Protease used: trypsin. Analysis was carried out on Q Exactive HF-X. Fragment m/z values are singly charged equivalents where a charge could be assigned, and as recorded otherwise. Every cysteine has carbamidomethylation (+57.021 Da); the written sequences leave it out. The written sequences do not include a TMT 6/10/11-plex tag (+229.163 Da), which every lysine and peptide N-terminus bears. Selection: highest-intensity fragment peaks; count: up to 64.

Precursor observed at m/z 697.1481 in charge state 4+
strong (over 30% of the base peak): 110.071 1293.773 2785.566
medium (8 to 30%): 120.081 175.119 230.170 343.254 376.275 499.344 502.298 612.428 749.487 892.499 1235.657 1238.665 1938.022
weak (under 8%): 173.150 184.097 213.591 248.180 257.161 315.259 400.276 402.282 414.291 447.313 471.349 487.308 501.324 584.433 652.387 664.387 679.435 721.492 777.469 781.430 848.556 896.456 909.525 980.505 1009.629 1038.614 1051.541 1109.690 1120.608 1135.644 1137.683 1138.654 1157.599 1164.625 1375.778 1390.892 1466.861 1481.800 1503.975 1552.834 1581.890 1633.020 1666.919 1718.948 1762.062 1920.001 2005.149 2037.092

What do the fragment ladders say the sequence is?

The precursor at m/z 697.1481 with charge 4+ has a neutral mass of 2784.563 Da.

y ladder (C-terminus first), start = water + proton (19.018):
y1 376.275: +357.257 = K(+229.16)
y3 652.387: +276.112 = a gap that could be E + F
y4 781.430: +129.043 = E
y5 896.456: +115.026 = D
y(n) 1938.022: +1041.566 = a gap, left open
y(n) 2037.092: +99.070 = V
Difference between MH+ and the last y ion: 748.48 = a gap, left open

b series read N-terminus first; origin at a proton (1.007):
b1 343.254: +342.247 = L/I with the terminal +229.16
b2 400.276: +57.022 = G
b3 499.344: +99.068 = V
b4 612.428: +113.084 = L/I
b5 749.487: +137.059 = H
b6 848.556: +99.069 = V
b(n) 1390.892: +542.336 = a gap, left open
b(n) 1503.975: +113.083 = L/I
b(n) 1633.020: +129.045 = E
b(n) 1762.062: +129.042 = E
b(n) 2005.149: +243.087 = a gap that could be D + Q, or E + N, or G + W

The complement of y 896.456 lies 128.06 from b 1762.062: Q

Result: LGVLHV[gap 542.336]LEEQDE[gap 276.112]K, incomplete where a mass is shown. L stands for leucine or isoleucine, which have the same mass.

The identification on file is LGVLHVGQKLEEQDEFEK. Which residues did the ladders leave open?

542.336: GQK(tmt), 542.338 by calculation
276.112: FE, 276.111 by calculation
Peptide mass: 2784.563 Da (calculated).

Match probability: 0.99
Fragment ions: 2785.566 is prec | 110.071 is imm H | 230.170 is intact tag | 612.428 is b4 | 749.487 is b5 | 376.275 is y1 | 499.344 is b3 | 1938.022 is y12 | 120.081 is imm F | 343.254 is b1 | 652.387 is y3 | 2005.149 is b14 | 2037.092 is y13 | 1390.892 is b9 | 315.259 is a1 | 1762.062 is b12 | 781.430 is y4 | 1633.020 is b11 | 896.456 is y5 | 721.492 is a5 | 400.276 is b2 | 471.349 is a3 | 1503.975 is b10 | 1920.001 is y12-H2O | 848.556 is b6 | 487.308 is y2-H2O | 584.433 is a4